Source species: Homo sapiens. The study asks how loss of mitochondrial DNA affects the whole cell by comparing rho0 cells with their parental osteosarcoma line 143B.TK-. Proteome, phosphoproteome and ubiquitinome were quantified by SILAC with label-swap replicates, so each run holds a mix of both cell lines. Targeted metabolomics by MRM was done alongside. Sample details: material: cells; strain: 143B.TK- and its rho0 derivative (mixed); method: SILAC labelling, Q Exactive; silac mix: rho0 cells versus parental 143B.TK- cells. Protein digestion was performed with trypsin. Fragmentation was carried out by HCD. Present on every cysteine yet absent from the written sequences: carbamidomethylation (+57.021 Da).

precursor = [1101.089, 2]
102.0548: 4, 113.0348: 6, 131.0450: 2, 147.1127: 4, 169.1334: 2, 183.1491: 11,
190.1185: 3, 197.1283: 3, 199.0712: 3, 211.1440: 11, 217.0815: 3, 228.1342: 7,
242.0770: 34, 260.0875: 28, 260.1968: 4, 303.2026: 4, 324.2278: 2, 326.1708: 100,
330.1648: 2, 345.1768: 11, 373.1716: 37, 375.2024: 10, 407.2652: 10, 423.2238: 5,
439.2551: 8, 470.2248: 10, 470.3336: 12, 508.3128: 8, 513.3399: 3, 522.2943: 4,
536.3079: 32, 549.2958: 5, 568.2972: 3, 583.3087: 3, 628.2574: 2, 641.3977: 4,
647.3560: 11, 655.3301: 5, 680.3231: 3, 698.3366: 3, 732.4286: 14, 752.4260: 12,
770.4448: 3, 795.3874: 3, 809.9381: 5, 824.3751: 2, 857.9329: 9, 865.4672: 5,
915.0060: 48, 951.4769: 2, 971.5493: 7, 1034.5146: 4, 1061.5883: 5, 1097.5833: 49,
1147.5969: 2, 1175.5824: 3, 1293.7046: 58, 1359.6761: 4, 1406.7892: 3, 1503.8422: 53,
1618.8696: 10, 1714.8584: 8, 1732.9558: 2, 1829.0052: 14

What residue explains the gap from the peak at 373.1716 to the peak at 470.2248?
The peaks are 97.0532 apart, matching proline (P) with residue mass 97.0528.

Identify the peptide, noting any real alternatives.
(carb)-SELPLDPLPVPTEEGNPLLK [0.99]

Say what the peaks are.
- 326.17: internal PLD
- 1293.70: y12
- 1503.84: y14
- 1097.58: y10
- 915.01: y17(2+)
- 373.17: b3
- 242.08: b2-H2O
- 536.31: internal PLDPL
- 260.09: b2
- 1829.01: y17
- 470.33: y4
- 752.43: y14(2+)
- 211.14: internal LP
- 183.15: internal LP-CO
- 345.18: a3
- 647.36: y12(2+)
- 1618.87: y15
- 407.27: internal PLPV
- 470.22: b4
- 439.26: internal LPLD
- 971.55: y18(2+)
- 549.30: y10(2+)
- 809.94: y15(2+)
- 423.22: internal PLDP
- 260.20: y2
- 641.40: y6
- 147.11: y1
- 102.05: imm(E)
- 795.39: b7
- 680.32: b6-H2O
- 197.13: internal PV
- 770.44: y7
- 1406.79: y13
- 583.31: b5
- 698.34: b6
- 628.26: internal PTEEGN
- 324.23: internal LPL
- 131.05: b1
- 169.13: internal PV-CO